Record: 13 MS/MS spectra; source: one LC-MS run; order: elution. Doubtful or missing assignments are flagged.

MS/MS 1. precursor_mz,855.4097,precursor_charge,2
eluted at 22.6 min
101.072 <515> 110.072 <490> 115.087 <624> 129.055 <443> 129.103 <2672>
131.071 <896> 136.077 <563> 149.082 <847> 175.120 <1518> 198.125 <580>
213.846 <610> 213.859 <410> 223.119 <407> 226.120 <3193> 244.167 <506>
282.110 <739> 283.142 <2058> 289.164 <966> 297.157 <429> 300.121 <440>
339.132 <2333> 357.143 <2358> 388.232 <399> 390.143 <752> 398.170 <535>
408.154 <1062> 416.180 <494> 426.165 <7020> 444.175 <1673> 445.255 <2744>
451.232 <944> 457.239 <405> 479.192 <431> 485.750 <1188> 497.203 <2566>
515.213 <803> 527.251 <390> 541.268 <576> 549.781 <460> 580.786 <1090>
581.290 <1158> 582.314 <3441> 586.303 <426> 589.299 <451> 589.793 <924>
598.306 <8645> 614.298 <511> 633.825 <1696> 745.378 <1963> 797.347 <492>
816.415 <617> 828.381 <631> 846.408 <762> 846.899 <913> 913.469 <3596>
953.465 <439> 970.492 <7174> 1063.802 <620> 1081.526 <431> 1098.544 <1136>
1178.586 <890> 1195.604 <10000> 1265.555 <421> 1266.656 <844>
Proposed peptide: (pyro)-QSTGSAPQGPAYHGVNR - near certain
Mods: cyclisation to pyroglutamate on the N-terminus | Chemical formula: C72H108N24O25 | Error: +7.7 ppm | Explained intensity: 83% | Bond coverage: 14 of 16 | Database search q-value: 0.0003 | Organism: Homo sapiens
Annotated peaks: [(1195.604, "y11"), (598.306, "y11^2+"), (970.492, "y9"), (426.165, "b5-18"), (913.469, "y8"), (582.314, "y5"), (226.120, "internal PQ"), (445.255, "y4"), (497.203, "b6-18"), (357.143, "b4"), (339.132, "b4-18"), (283.142, "internal PQG"), (745.378, "y6"), (633.825, "y12^2+"), (444.175, "b5"), (175.120, "y1"), (485.750, "y9^2+"), (1098.544, "y10"), (289.164, "y2"), (451.232, "internal PQGPA"), (589.793, "y11-17^2+"), (846.899, "prec-17^2+"), (1178.586, "y11-17"), (515.213, "b6"), (846.408, "prec-18^2+"), (282.110, "b3-18"), (816.415, "y7"), (198.125, "internal PQ-28"), (541.268, "y10-17^2+"), (136.077, "imm Y"), (101.072, "imm Q"), (614.298, "internal PQGPAY"), (416.180, "a5"), (797.347, "b9"), (110.072, "imm H"), (549.781, "y10^2+"), (300.121, "b3"), (953.465, "y9-17"), (1081.526, "y10-17"), (297.157, "internal APQ"), (1265.555, "b13"), (457.239, "y8^2+"), (388.232, "y3")]

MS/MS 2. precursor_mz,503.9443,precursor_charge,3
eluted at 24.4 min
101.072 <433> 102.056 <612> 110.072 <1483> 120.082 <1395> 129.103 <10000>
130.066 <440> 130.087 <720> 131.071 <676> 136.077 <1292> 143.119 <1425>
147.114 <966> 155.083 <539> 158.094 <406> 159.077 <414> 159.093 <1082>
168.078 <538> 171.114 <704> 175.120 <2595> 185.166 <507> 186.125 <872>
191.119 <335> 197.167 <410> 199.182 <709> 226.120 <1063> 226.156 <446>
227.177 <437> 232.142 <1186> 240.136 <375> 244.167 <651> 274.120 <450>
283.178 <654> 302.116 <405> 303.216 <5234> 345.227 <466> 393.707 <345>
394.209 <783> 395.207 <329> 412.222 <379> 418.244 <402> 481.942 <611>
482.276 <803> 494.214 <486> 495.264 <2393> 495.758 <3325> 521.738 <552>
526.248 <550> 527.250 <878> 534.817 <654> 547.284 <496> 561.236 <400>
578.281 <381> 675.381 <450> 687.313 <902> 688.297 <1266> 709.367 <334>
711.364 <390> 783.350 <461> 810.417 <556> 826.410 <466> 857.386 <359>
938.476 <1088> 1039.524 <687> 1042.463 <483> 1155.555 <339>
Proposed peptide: KIILSDEGKMYGR - very likely
Mods: none | Chemical formula: C66H112N18O20S | Error: +5.9 ppm | Explained intensity: 15% | Bond coverage: 7 of 12 | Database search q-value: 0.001
Annotated peaks: [(175.120, "y1"), (136.077, "imm Y"), (232.142, "y2"), (102.056, "imm E"), (521.738, "y9^2+"), (526.248, "y4"), (1042.463, "y9"), (158.094, "y1-17"), (711.364, "y6"), (578.281, "y10^2+"), (1155.555, "y10"), (395.207, "y3")]

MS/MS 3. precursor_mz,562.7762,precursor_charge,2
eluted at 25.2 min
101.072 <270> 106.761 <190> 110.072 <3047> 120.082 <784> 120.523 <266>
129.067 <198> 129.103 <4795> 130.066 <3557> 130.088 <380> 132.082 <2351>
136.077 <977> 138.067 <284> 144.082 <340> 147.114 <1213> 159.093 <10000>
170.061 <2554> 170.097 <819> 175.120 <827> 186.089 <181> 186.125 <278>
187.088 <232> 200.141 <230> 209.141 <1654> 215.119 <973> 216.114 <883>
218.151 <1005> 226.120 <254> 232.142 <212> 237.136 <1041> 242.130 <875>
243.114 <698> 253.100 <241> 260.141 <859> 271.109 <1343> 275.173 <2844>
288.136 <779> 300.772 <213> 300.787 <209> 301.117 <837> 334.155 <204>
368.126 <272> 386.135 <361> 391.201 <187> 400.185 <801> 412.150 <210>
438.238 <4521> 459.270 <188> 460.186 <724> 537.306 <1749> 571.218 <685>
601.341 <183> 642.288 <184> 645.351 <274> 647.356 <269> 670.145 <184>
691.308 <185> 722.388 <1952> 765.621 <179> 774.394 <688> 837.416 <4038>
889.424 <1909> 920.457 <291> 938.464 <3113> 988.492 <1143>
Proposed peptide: WTDGQVYGAK - near certain
Mods: none | Chemical formula: C51H73N13O16 | Error: +7.1 ppm | Explained intensity: 58% | Bond coverage: 9 of 9 | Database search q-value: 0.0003 | Organism: Homo sapiens
Annotated peaks: [(159.093, "imm W"), (129.103, "y1-18"), (438.238, "y4"), (837.416, "y8"), (938.464, "y9"), (275.173, "y3"), (722.388, "y7"), (537.306, "y5"), (147.114, "y1"), (218.151, "y2"), (136.077, "imm Y"), (260.141, "a2"), (301.117, "internal DGQ"), (400.185, "internal DGQV"), (288.136, "b2"), (460.186, "b4"), (571.218, "b5-17"), (130.088, "y1-17"), (920.457, "y9-18"), (101.072, "imm Q"), (200.141, "y2-18"), (129.067, "internal GA"), (391.201, "internal QVY"), (186.089, "internal GQ")]

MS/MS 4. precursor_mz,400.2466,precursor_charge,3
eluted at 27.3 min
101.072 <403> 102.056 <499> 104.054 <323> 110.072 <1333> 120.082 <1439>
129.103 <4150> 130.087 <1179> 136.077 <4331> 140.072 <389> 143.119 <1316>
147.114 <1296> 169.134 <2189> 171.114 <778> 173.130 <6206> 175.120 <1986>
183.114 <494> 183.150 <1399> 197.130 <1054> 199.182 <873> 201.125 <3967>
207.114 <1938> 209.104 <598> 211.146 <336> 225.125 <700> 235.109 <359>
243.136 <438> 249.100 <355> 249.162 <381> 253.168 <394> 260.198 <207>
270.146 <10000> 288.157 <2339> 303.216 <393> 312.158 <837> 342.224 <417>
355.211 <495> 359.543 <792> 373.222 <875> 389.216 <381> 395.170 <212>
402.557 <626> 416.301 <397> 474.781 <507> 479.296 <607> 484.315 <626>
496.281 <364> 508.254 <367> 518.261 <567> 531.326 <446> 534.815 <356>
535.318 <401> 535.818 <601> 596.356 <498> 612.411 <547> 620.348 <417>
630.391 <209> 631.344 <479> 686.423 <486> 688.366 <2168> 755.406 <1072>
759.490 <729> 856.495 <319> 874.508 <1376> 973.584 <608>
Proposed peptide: KLVPWVDTIK - very likely
Mods: none | Chemical formula: C58H95N13O14 | Error: +4.9 ppm | Explained intensity: 11% | Bond coverage: 3 of 9 | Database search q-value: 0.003 | Organism: Homo sapiens
Annotated peaks: [(129.103, "y1-18"), (147.114, "y1"), (130.087, "y1-17"), (535.818, "y9^2+"), (211.146, "b4-17^2+"), (260.198, "y2")]

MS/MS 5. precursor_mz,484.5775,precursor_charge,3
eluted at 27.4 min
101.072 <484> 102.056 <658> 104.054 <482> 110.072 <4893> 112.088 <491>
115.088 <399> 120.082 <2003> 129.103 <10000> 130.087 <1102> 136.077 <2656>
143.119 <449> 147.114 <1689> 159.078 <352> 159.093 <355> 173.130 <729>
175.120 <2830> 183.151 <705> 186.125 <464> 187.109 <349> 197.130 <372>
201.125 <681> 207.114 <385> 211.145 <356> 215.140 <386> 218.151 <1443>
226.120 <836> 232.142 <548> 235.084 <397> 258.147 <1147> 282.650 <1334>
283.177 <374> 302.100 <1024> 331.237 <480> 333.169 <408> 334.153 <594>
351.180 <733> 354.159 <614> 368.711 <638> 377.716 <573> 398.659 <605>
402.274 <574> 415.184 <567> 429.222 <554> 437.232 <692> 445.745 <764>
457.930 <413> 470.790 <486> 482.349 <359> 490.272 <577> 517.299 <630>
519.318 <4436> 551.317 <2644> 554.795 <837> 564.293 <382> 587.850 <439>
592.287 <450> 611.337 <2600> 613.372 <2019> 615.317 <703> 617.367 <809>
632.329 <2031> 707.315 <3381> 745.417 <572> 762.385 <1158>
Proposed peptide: SGRQYDIDDAIAK - near certain
Mods: none | Chemical formula: C61H98N18O23 | Error: +3.7 ppm | Explained intensity: 41% | Bond coverage: 9 of 12 | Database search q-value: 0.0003 | Organism: Homo sapiens
Annotated peaks: [(129.103, "y1-18"), (707.315, "b6"), (136.077, "imm Y"), (632.329, "y6"), (147.114, "y1"), (218.151, "y2"), (130.087, "y1-17"), (302.100, "internal DDA"), (201.125, "y2-17"), (517.299, "y5"), (354.159, "b6^2+"), (402.274, "y4"), (745.417, "y7"), (415.184, "internal IDDA"), (429.222, "b4"), (112.088, "imm R-17"), (101.072, "imm Q"), (331.237, "y3"), (592.287, "b5"), (564.293, "a5")]

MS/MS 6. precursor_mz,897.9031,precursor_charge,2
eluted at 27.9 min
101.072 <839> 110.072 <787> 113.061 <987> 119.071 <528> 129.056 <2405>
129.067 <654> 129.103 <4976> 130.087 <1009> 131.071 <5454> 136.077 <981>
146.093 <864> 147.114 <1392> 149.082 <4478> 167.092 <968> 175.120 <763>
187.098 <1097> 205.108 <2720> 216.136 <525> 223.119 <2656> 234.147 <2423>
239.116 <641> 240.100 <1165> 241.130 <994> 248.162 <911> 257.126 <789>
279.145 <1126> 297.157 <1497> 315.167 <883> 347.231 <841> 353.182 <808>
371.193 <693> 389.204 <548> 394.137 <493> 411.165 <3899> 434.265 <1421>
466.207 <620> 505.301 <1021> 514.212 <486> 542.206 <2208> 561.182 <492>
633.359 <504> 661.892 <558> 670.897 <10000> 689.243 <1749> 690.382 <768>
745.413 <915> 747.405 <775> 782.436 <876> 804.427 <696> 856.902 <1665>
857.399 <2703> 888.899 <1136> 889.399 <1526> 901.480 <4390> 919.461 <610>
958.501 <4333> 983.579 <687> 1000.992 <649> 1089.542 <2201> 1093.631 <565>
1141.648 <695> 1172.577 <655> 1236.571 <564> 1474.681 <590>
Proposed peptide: QQGGGMM(ox)MGPGGGGAASLSK - near certain
Mods: oxidation on M7 | Chemical formula: C70H119N23O26S3 | Error: +3.2 ppm | Explained intensity: 44% | Bond coverage: 14 of 19 | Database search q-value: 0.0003 | Organism: Homo sapiens
Annotated peaks: [(129.103, "y1-18"), (901.480, "y11"), (958.501, "y12"), (411.165, "b5-17"), (234.147, "y2"), (542.206, "b6-17"), (1089.542, "y13"), (689.243, "b7-17"), (889.399, "prec-17^2+"), (434.265, "y4"), (147.114, "y1"), (240.100, "b2-17"), (888.899, "prec-18^2+"), (505.301, "y5"), (130.087, "y1-17"), (347.231, "y3"), (101.072, "a1"), (257.126, "b2"), (747.405, "y9"), (690.382, "y8"), (804.427, "y10"), (1172.577, "y14-64"), (239.116, "b2-18"), (1474.681, "y18-64"), (1236.571, "y14"), (216.136, "y2-18"), (633.359, "y7")]

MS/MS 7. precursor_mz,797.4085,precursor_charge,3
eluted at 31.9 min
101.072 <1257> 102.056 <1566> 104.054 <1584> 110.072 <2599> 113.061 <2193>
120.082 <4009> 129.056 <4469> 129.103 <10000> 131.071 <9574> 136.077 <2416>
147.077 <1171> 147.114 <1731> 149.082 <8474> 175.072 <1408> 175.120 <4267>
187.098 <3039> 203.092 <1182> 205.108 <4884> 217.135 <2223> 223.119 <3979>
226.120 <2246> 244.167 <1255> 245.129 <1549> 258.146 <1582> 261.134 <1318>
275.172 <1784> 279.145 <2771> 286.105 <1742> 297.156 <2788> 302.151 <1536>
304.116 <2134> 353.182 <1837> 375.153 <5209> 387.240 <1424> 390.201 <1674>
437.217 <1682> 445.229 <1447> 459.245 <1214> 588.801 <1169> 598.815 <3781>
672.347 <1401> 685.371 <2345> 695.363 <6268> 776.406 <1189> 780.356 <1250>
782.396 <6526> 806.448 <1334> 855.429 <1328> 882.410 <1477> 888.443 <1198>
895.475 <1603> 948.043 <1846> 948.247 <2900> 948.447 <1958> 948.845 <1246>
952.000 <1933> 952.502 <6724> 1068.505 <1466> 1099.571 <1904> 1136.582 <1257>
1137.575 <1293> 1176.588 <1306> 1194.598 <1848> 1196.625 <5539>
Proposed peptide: SSEAIKESSKFPFGISPAQSHR - very likely
Mods: none | Chemical formula: C105H164N30O34 | Error: +0.4 ppm | Explained intensity: 42% | Bond coverage: 12 of 21 | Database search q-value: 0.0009 | Organism: Homo sapiens
Annotated peaks: [(952.502, "y9"), (782.396, "y7"), (695.363, "y6"), (1196.625, "y11"), (375.153, "b4"), (175.120, "y1"), (120.082, "imm F"), (598.815, "y11^2+"), (297.156, "internal PAQ"), (110.072, "imm H"), (304.116, "b3"), (952.000, "y17^2+"), (1099.571, "y10"), (1194.598, "b11"), (286.105, "b3-18"), (895.475, "y8"), (258.146, "internal GIS"), (102.056, "imm E"), (302.151, "internal PFG"), (175.072, "b2"), (672.347, "y12^2+"), (1176.588, "b11-18"), (101.072, "imm Q"), (147.077, "a2"), (588.801, "b11-18^2+")]

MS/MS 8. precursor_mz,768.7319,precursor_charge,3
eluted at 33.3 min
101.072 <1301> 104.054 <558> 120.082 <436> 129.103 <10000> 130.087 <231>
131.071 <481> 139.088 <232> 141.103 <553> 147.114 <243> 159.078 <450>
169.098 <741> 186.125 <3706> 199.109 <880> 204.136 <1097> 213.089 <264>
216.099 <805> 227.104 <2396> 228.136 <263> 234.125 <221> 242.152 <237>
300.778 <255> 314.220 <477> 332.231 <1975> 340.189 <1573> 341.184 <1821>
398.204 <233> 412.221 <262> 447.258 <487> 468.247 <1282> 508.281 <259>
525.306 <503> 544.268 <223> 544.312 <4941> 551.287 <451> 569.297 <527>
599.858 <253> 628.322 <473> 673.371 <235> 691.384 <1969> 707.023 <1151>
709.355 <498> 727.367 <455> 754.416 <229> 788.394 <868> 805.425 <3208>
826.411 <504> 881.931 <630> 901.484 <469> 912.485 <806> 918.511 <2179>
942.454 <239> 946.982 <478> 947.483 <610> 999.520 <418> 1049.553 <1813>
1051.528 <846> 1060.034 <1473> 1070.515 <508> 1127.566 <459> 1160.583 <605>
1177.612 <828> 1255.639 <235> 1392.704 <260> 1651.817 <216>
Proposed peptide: GKPELQTSASQQMLNFPDKGK - near certain
Mods: none | Chemical formula: C99H162N28O33S | Error: +6.9 ppm | Explained intensity: 93% | Bond coverage: 17 of 20 | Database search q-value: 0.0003 | Organism: Homo sapiens
Annotated peaks: [(129.103, "y1-18"), (544.312, "y5"), (186.125, "b2"), (805.425, "y7"), (227.104, "internal PE"), (918.511, "y8"), (332.231, "y3"), (691.384, "y6"), (341.184, "internal PDK"), (1049.553, "y9"), (340.189, "internal PEL"), (1060.034, "y19^2+"), (101.072, "imm Q"), (468.247, "internal PELQ"), (707.023, "y19^3+"), (204.136, "y2"), (199.109, "internal PE-28"), (788.394, "y7-17"), (1051.528, "y19-17^2+"), (1177.612, "y10"), (912.485, "b9"), (216.099, "internal SQ"), (169.098, "b2-17"), (881.931, "y16-17^2+"), (947.483, "y17^2+ M+1"), (1160.583, "y10-17"), (104.054, "imm M"), (569.297, "internal PELQT"), (826.411, "y15^2+"), (525.306, "b5"), (447.258, "y4"), (946.982, "y17^2+"), (314.220, "y3-18"), (628.322, "b12^2+"), (901.484, "y8-17"), (1127.566, "b11"), (159.078, "internal SA"), (120.082, "imm F"), (999.520, "b10"), (213.089, "internal PD"), (228.136, "internal LN"), (412.221, "b4"), (1392.704, "y12"), (508.281, "b5-17"), (147.114, "y1"), (242.152, "internal LQ"), (673.371, "y6-18"), (1255.639, "b12"), (398.204, "internal PDKG"), (130.087, "y1-17"), (754.416, "b7"), (1651.817, "y15")]

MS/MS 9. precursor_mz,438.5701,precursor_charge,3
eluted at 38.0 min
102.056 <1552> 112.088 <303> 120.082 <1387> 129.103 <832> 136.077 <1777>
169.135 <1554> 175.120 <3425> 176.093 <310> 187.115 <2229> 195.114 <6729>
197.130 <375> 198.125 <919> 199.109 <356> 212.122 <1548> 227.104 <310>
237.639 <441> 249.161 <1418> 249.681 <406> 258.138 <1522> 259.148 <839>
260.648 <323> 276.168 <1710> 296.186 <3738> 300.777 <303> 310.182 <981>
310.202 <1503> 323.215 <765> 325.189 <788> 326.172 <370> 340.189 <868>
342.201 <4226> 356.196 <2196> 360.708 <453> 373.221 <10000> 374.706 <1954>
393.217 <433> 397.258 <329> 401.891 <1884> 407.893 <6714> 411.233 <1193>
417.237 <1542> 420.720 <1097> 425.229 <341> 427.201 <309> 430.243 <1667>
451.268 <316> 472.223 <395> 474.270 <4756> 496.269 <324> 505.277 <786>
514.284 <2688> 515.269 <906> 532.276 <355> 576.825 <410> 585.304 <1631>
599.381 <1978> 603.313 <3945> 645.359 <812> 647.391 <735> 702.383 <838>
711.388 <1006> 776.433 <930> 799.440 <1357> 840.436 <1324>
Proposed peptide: GVRQAQAEDALR - likely
Annotated peaks: [(474.270, "y4"), (603.313, "y5"), (175.120, "y1"), (356.196, "b7^2+"), (585.304, "y5-18"), (102.056, "imm E"), (840.436, "b8"), (420.720, "b8^2+"), (711.388, "b7"), (129.103, "a2"), (237.639, "y4^2+"), (112.088, "imm R-17")]

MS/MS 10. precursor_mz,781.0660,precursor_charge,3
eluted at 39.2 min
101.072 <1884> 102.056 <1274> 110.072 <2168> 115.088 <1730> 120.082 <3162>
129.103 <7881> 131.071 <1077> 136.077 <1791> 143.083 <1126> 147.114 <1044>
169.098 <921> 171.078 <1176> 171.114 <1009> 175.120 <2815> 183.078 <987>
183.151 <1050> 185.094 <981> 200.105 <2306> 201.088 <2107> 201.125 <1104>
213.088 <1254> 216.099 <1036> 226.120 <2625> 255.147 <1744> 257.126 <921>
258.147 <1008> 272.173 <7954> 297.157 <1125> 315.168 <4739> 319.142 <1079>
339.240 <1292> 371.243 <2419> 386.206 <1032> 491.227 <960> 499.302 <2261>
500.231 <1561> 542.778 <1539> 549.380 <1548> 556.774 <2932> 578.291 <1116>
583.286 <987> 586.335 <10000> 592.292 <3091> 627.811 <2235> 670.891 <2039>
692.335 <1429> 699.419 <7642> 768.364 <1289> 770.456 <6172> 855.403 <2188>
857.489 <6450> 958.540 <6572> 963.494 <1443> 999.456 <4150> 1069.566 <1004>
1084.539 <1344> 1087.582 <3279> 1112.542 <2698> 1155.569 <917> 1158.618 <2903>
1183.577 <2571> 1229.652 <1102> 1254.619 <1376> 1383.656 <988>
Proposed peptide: VDRQPSGDSGLAAETSAISQVPR - near certain
Mods: none | Chemical formula: C96H161N31O37 | Error: +3.9 ppm | Explained intensity: 75% | Bond coverage: 14 of 22 | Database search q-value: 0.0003 | Organism: Homo sapiens
Annotated peaks: [(586.335, "y5"), (272.173, "y2"), (699.419, "y6"), (958.540, "y9"), (857.489, "y8"), (770.456, "y7"), (315.168, "internal SQV"), (999.456, "b10"), (1087.582, "y10"), (592.292, "b12^2+"), (556.774, "b11^2+"), (1158.618, "y11"), (175.120, "y1"), (1112.542, "b11"), (226.120, "internal QP"), (1183.577, "b12"), (371.243, "y3"), (499.302, "y4"), (627.811, "b13^2+"), (855.403, "b8"), (201.088, "internal AE"), (101.072, "imm Q"), (255.147, "y2-17"), (115.088, "internal AA-28"), (500.231, "b10^2+"), (692.335, "b14^2+"), (1254.619, "b13"), (1084.539, "a11"), (102.056, "imm E"), (143.083, "internal AA"), (297.157, "internal SQV-18"), (201.125, "internal IS"), (1229.652, "y12"), (216.099, "internal SQ"), (171.114, "internal GL"), (258.147, "internal SGL"), (1069.566, "y10-18"), (1383.656, "b14"), (183.078, "internal AE-18"), (583.286, "b12-18^2+"), (185.094, "internal PS"), (491.227, "b10-18^2+")]

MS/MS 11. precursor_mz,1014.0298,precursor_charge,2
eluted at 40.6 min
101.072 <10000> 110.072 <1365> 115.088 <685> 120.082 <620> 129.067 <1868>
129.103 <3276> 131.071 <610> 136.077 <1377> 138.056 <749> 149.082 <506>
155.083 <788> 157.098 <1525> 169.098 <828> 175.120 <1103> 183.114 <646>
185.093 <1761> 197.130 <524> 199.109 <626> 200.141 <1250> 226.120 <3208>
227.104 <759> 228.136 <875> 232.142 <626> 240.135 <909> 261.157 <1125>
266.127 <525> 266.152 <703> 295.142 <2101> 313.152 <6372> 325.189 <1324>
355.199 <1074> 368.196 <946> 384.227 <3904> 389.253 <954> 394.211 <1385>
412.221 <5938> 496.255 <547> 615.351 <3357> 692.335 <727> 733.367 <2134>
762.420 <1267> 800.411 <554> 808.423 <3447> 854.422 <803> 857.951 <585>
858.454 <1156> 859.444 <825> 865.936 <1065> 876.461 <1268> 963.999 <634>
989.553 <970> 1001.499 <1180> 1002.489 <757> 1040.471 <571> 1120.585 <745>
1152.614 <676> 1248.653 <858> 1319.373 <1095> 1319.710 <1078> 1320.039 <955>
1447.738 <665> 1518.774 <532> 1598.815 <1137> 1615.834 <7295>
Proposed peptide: SPQVPAAQQMLNFPEKNK - near certain
Mods: none | Chemical formula: C89H143N25O27S | Error: +7.1 ppm | Explained intensity: 76% | Bond coverage: 13 of 17 | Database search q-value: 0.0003 | Organism: Homo sapiens
Annotated peaks: [(101.072, "imm Q"), (1615.834, "y14"), (313.152, "b3"), (412.221, "b4"), (384.227, "a4"), (808.423, "y14^2+"), (615.351, "y5"), (129.103, "y1-18"), (226.120, "internal PQ"), (295.142, "b3-18"), (185.093, "b2"), (157.098, "a2"), (394.211, "b4-18"), (325.189, "internal PQV"), (876.461, "y7"), (762.420, "y6"), (200.141, "internal QV-28"), (858.454, "y7-18"), (1598.815, "y14-17"), (261.157, "y2"), (355.199, "internal PEK"), (989.553, "y8"), (389.253, "y3"), (368.196, "internal PAAQ"), (240.135, "internal PAA"), (228.136, "internal QV"), (1248.653, "y10"), (169.098, "internal PA"), (859.444, "y7-17"), (227.104, "internal PE"), (1120.585, "y9"), (1447.738, "y12"), (199.109, "internal PE-28"), (120.082, "imm F"), (857.951, "y15^2+"), (496.255, "internal PAAQQ"), (1518.774, "y13"), (197.130, "internal VP")]

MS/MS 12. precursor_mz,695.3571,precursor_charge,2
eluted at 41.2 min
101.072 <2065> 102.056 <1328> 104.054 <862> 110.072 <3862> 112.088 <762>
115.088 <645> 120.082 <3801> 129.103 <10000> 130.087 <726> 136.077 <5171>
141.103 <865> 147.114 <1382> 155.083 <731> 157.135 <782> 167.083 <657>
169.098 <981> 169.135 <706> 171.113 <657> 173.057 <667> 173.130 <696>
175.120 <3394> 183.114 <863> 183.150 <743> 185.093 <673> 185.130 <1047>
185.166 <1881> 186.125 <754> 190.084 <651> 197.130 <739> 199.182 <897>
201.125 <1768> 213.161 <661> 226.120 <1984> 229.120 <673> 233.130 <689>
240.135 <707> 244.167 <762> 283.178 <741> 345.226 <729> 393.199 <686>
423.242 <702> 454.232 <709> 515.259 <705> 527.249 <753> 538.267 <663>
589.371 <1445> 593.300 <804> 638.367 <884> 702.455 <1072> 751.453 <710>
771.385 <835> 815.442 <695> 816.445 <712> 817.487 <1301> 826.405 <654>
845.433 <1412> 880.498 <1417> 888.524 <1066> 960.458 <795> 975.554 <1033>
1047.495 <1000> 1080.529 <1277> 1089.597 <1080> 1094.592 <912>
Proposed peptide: DGQNSADISITLR - very likely
Mods: none | Chemical formula: C56H96N18O23 | Error: +7.2 ppm | Explained intensity: 17% | Bond coverage: 8 of 12 | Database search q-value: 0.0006 | Organism: Homo sapiens
Annotated peaks: [(175.120, "y1"), (101.072, "imm Q"), (589.371, "y5"), (817.487, "y7"), (1089.597, "y10"), (702.455, "y6"), (888.524, "y8"), (975.554, "y9"), (112.088, "imm R-17"), (173.057, "b2")]

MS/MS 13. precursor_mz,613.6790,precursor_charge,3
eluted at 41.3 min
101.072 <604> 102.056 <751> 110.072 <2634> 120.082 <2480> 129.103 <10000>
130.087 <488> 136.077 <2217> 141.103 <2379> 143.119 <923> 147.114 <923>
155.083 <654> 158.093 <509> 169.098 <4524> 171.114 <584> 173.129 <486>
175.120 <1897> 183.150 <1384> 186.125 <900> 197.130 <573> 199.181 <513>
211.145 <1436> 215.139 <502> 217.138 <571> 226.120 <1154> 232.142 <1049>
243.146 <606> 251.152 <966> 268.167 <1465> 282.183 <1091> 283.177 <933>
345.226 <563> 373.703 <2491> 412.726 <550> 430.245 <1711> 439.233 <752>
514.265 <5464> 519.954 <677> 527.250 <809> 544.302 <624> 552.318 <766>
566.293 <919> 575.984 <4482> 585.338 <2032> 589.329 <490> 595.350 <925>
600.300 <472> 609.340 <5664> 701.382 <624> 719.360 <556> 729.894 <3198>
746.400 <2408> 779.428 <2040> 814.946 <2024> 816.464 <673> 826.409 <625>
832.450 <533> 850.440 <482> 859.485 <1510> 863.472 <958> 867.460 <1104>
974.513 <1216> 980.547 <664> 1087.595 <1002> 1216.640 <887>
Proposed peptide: IPAVGGKELDLHGLYTR - near certain
Mods: none | Chemical formula: C83H135N23O24 | Error: +5.5 ppm | Explained intensity: 61% | Bond coverage: 14 of 16 | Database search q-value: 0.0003 | Organism: Homo sapiens
Annotated peaks: [(609.340, "y5"), (169.098, "internal PA"), (575.984, "y16^3+"), (729.894, "y13^2+"), (110.072, "imm H"), (373.703, "y6^2+"), (746.400, "y6"), (141.103, "internal PA-28"), (136.077, "imm Y"), (779.428, "y14^2+"), (814.946, "y15^2+"), (175.120, "y1"), (430.245, "y7^2+"), (859.485, "y7"), (268.167, "internal PAV"), (211.145, "b2"), (183.150, "a2"), (974.513, "y8"), (282.183, "b3"), (1087.595, "y9"), (251.152, "internal LH"), (863.472, "y16^2+"), (143.119, "internal AV-28"), (186.125, "internal GK"), (1216.640, "y10"), (552.318, "y4"), (439.233, "y3"), (102.056, "imm E"), (519.954, "y14^3+"), (980.547, "b10"), (544.302, "y9^2+"), (701.382, "y12^2+"), (243.146, "internal GGK"), (171.114, "internal AV"), (158.093, "y1-17")]

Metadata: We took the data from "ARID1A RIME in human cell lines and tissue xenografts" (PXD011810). The sample is from Homo sapiens. The study identifies chromatin-bound proteins interacting with ARID1A, BRG1 and estrogen receptor alpha in MCF7 breast cancer cells, and with estrogen receptor alpha in ER-positive patient-derived xenografts, using RIME (rapid immunoprecipitation mass spectrometry of endogenous proteins). IgG pull-downs serve as controls, and xenograft samples were quantified by TMT-multiplexed qPLEX-RIME. DSG and formaldehyde double crosslinking, chromatin isolation, antibody immunoprecipitation with Protein A Dynabeads, on-bead trypsin digestion, C18 cleanup; non-quantitative runs on Q Exactive HF with data-dependent top-10 HCD MS2. Sample conditions: treatment: BRG1 immunoprecipitation; extract: chromatin-bound proteins (RIME); method: Q Exactive HF, data-dependent MS2, label-free. enzyme=trypsin. Which fragmentation method? HCD.